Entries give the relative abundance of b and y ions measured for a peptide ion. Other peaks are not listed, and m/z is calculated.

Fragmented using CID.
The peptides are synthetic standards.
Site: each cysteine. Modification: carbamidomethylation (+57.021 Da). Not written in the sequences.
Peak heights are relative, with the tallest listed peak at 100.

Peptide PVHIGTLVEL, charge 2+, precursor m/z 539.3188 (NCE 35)
197.128 5 b2+
261.145 14 y2+
334.187 3 b3+
360.213 8 y3+
409.250 8 b8++
447.271 7 b4+
473.297 100 y4+
490.792 2 y9++
504.293 1 b5+
605.341 12 b6+
631.366 3 y6+
718.425 15 b7+
744.450 2 y7+
817.493 49 b8+
946.536 15 b9+

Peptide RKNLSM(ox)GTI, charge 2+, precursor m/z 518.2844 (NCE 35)
285.203 10 b2+
373.703 10 b6++
399.246 20 b3+
452.737 100 b8++
512.330 30 b4+
599.362 30 b5+
746.398 30 b6+
803.419 20 b7+

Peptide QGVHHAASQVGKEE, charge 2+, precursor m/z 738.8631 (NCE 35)
277.103 2 y2+
285.156 7 b3+
388.693 4 y7++
394.694 4 b8++
422.215 12 b4+
459.730 2 y9++
462.219 29 y4+
508.257 6 b10++
528.259 4 y10++
536.768 9 b11++
559.274 14 b5+
561.288 22 y5+
596.789 34 y11++
600.815 45 b12++
630.311 13 b6+
646.323 7 y12++
665.337 100 b13++
674.834 32 y13++
689.346 7 y6+
701.348 21 b7+
776.378 10 y7+
788.380 7 b8+
847.416 20 y8+
916.438 19 b9+
918.453 32 y9+
1015.507 57 b10+
1055.512 35 y10+
1072.528 22 b11+
1192.571 17 y11+
1200.623 2 b12+

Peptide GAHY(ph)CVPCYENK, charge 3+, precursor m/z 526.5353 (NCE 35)
261.156 3 y2+
335.096 2 b5++
384.630 18 b6++
390.198 1 y3+
405.676 100 y6++
433.157 4 b7++
455.210 2 y7++
509.154 11 b4+
513.172 5 b8++
553.262 5 y4+
594.704 1 b9++
659.225 3 b10++
669.185 4 b5+
713.292 4 y5+
716.247 1 b11++
725.270 2 y10++
768.253 37 b6+
810.345 31 y6+

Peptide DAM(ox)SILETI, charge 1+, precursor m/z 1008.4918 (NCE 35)
334.107 3 b3+
421.139 1 b4+
534.223 19 b5+
647.307 28 b6+
675.392 4 y6+
776.349 81 b7+
822.428 4 y7+
877.397 100 b8+

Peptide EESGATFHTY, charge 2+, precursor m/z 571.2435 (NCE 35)
182.081 6 y1+
259.092 6 b2+
283.129 7 y2+
370.174 1 y6++
420.188 19 y3+
442.201 32 y8++
474.183 5 b5+
480.707 16 b9++
506.722 1 y9++
668.304 100 y5+
722.299 2 b7+
739.341 9 y6+
796.362 11 y7+
859.358 2 b8+
883.394 21 y8+
960.406 3 b9+